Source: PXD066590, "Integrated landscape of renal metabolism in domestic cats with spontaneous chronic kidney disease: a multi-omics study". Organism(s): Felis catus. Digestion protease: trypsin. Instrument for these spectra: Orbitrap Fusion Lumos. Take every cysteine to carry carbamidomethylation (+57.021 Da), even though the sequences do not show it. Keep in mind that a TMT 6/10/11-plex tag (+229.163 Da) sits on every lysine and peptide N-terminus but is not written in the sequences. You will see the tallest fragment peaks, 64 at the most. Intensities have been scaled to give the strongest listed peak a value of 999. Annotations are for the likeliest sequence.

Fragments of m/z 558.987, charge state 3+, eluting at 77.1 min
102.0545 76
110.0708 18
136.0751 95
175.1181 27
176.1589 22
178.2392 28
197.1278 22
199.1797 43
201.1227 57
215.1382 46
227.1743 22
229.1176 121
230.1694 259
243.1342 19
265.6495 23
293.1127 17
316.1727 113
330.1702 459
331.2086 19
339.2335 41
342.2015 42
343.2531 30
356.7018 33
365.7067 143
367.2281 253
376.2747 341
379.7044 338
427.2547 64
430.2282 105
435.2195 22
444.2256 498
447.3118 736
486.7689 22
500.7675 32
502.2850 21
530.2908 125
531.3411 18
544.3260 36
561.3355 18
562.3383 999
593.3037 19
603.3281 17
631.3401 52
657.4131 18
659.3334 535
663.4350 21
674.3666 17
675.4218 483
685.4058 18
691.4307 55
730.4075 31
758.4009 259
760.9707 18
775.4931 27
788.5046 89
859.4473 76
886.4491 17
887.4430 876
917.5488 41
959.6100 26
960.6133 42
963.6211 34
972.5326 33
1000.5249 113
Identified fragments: 102.0545 = Imm-E, 110.0708 = Imm-H, 136.0751 = Imm-Y, 199.1797 = int(IL-CO), 201.1227 = int(EV-CO), 215.1382 = int(EI-CO), 227.1743 = int(IL), 229.1176 = int(EV), 230.1694 = tag ion, 243.1342 = int(EI), 265.6495 = b2 2+, 293.1127 = int(YE), 330.1702 = b3 2+, 339.2335 = a1, 342.2015 = int(VEI), 367.2281 = b1, 376.2747 = y1, 379.7044 = b4 2+, 435.2195 = b5-H2O 2+, 444.2256 = b5 2+, 447.3118 = y2, 500.7675 = b6 2+, 530.2908 = b2, 544.3260 = y3-H2O, 562.3383 = y3, 631.3401 = a3, 657.4131 = y4-H2O, 659.3334 = b3, 675.4218 = y4, 730.4075 = a4, 758.4009 = b4, 788.5046 = y5, 859.4473 = a5, 887.4430 = b5, 917.5488 = y6, 972.5326 = a6, 1000.5249 = b6
Proposed peptide: HYEVEILDAK
Chance of being right: 99%
Next best: none
Calculated monoisotopic mass: 1673.9394 Da
Explained intensity: 88%
Backbone bonds with an ion: 9 of 9
Protein match: very-long-chain enoyl-CoA reductase (TECR, A0ABI8AS00)
Protein's organism: Felis catus
Precursor neutral mass: 1673.939 Da